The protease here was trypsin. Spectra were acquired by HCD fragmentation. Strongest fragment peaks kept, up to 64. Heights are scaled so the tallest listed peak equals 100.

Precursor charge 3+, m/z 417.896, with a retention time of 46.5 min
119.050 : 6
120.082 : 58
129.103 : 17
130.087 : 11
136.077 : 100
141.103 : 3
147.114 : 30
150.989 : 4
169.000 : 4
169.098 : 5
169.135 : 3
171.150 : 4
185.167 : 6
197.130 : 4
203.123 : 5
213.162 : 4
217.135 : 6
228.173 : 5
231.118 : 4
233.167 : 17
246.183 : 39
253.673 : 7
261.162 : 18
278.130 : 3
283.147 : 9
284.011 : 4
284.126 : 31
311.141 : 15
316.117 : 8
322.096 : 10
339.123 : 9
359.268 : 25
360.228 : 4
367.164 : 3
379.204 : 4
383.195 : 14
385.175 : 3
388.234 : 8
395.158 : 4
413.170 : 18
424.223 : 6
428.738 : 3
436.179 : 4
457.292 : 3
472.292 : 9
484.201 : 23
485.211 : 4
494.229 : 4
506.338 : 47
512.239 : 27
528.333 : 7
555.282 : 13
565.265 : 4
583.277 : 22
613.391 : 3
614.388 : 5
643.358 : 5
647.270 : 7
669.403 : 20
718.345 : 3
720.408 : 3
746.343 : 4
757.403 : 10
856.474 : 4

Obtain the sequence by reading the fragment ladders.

The neutral mass calculated from the precursor m/z 417.896 and charge 3+ is 1250.666 Da.

The y ions, taken from the C-terminus, build up from water plus a proton (19.018):
y1 147.114: +128.096 = K
y2 246.183: +99.069 = V
y3 359.268: +113.085 = L/I
y4 506.338: +147.070 = F
y5 669.403: +163.065 = Y
MH+ - last y ion: 582.27 = a gap, left open

b ions, from the N-terminus, starting at a proton (1.007):
b2 197.130: +196.123 = possibly P + V (order not shown)
b? 383.195: +186.065 = possibly W, or A + D, or E + G (order not shown)
b? 512.239: +129.044 = E
b? 583.277: +71.038 = A
b? 746.343: +163.066 = Y

Together the steps give {196.123}{186.065}EAYFLVK, with each open stretch written as its mass. L is written for L/I.

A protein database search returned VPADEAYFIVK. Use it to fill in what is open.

VP weighs 196.121, for the gap of 196.123.
AD weighs 186.064, for the gap of 186.065.
Total: 1250.655 Da calculated, 1250.666 Da from the precursor.

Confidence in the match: 99%
Labelled peaks: 120.082 is Imm-F | 129.103 is y1-H2O | 130.087 is y1-NH3 | 136.077 is Imm-Y | 141.103 is PA-CO internal | 147.114 is y1 | 169.098 is PA internal | 169.135 is a2 | 185.167 is IV-CO internal | 197.130 is b2 | 213.162 is IV internal | 228.173 is y2-H2O | 233.167 is FI-CO internal | 246.183 is y2 | 253.673 is y4^2+ | 261.162 is FI internal | 283.147 is YF-CO internal | 284.126 is PAD internal | 311.141 is YF internal | 316.117 is ADE internal | 359.268 is y3 | 383.195 is b4 | 413.170 is PADE internal | 424.223 is YFI internal | 494.229 is b5-H2O | 506.338 is y4 | 512.239 is b5 | 555.282 is a6 | 565.265 is b6-H2O | 583.277 is b6 | 647.270 is PADEAY internal | 669.403 is y5 | 718.345 is a7 | 746.343 is b7